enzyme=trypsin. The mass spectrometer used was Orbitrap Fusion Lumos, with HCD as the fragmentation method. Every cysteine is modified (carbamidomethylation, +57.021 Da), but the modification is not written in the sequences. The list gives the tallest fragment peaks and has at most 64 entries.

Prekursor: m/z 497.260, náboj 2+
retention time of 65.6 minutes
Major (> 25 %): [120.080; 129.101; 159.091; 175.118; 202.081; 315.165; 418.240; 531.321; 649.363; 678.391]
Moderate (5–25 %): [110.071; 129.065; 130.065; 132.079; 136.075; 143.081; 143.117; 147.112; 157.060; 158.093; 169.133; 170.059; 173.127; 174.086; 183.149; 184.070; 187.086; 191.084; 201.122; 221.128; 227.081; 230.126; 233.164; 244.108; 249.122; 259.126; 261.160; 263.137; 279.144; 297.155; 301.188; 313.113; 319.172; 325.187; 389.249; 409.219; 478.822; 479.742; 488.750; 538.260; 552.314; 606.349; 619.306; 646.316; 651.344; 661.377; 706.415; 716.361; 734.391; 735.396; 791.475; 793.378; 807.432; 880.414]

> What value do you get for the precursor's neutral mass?
In daltons, 992.505, from (m/z − 1.00728) × 2.

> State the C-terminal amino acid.
R = arginine.

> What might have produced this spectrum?
WGTPYLTR
Match probability: 99%

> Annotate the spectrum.
136.075	imm. Y
158.093	y1-NH3
159.091	imm. W
175.118	y1
244.108	b2
325.187	y5^2+
389.249	y3
488.750	p-NH3^2+
552.314	y4
649.363	y5
807.432	y7
Probably mixed in: NSIFIVSGR [z=2] - b2 202.081, b3 315.165, y3 319.172, y4 418.240, y5 531.321, y6 678.391, y7 791.475